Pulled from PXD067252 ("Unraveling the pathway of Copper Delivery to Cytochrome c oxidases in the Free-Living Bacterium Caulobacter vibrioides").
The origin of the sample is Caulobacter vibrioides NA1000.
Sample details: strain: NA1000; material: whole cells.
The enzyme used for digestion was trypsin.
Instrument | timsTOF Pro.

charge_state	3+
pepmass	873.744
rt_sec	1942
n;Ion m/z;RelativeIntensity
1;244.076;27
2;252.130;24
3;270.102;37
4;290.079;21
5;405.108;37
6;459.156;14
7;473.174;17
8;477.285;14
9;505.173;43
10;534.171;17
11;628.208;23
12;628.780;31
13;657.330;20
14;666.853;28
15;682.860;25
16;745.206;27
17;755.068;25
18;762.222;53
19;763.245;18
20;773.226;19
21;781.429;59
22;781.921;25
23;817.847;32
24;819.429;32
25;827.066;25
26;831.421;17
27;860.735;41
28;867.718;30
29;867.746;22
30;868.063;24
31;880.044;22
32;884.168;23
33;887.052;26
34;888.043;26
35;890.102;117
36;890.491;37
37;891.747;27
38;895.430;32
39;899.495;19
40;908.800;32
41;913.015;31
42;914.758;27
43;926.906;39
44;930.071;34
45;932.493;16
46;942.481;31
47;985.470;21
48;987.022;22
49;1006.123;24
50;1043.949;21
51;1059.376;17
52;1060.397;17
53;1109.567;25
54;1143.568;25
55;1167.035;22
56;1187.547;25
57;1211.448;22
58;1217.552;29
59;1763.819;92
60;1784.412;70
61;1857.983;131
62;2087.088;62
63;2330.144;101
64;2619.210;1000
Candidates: {"C[+57.0215]EDQNDPAEPLHPTALPVHHWR": "highly likely"}
Modifications: carbamidomethylation on C1
Molecular formula: C114H167N35O35S
Calculated mass: 2618.2085 Da
Share of listed intensity explained: 51%
Bonds covered: 7 of 21
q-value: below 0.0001
Protein: GT1 family glyscosyl transferase (CCNA_01055, A0A0H3C5D1)
Organism: Caulobacter vibrioides
Neutral mass: 2618.210 Da
Order not fixed by the main ion series: C1-E2, P7-E9, P10-L16, P17-R22
Fragment assignments: 831.421: y6; 1857.983: y16; 987.022: y17(2+); 2087.088: y18; 2330.144: y20; 290.079: b2; 405.108: b3; 762.222: b6; 1059.376: b9; 666.853: y11-H2O(2+); 745.206: b6-NH3; 867.746: parent-H2O(3+); 868.063: parent-NH3(3+); 2619.210: parent